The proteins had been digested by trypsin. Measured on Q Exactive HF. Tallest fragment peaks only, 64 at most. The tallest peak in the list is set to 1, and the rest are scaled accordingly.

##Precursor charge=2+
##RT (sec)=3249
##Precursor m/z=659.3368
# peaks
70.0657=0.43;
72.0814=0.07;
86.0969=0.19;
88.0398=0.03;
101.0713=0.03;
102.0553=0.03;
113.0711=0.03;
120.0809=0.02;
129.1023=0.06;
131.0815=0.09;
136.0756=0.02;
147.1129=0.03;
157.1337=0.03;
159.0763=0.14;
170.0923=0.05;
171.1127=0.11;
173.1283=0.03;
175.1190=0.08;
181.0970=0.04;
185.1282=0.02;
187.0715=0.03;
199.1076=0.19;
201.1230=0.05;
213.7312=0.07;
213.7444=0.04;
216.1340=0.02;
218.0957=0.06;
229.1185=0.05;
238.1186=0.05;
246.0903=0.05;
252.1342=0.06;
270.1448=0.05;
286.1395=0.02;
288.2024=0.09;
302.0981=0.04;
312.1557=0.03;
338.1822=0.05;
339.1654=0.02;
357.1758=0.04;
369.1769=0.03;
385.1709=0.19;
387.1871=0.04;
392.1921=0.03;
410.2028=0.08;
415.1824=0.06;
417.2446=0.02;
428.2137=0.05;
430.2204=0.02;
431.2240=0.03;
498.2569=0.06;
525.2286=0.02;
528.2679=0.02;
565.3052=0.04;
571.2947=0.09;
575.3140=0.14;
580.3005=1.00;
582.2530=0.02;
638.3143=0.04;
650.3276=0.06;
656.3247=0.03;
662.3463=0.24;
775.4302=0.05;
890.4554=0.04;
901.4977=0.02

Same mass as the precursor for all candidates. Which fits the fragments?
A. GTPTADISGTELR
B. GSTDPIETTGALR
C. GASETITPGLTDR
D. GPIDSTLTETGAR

GTPTADISGTELR, candidate A.

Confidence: almost certain, 99%
Peak labels: y1 = 175.1190, y2 = 288.2024, y3 = 417.2446, y5 = 575.3140, y6 = 662.3463, y7 = 775.4302, y8 = 890.4554, y11²⁺ = 580.3005, b2 = 159.0763, b4 = 357.1758, b5 = 428.2137, b7 = 656.3247, y11-H2O²⁺ = 571.2947, b3-H2O = 238.1186, b4-H2O = 339.1654, b5-H2O = 410.2028, b6-H2O = 525.2286, b7-H2O = 638.3143, a2 = 131.0815, precursor-H2O²⁺ = 650.3276, TP-CO internal = 171.1127, IS-CO internal = 173.1283, TP-H2O internal = 181.0970, AD internal = 187.0715, TP internal = 199.1076, IS internal = 201.1230, DI internal = 229.1185, PTA-H2O internal = 252.1342, PTA internal = 270.1448, PTAD internal = 385.1709, ADIS internal = 387.1871, PTADI internal = 498.2569, immonium P = 70.0657, immonium L/I = 86.0969, immonium D = 88.0398, immonium E = 102.0553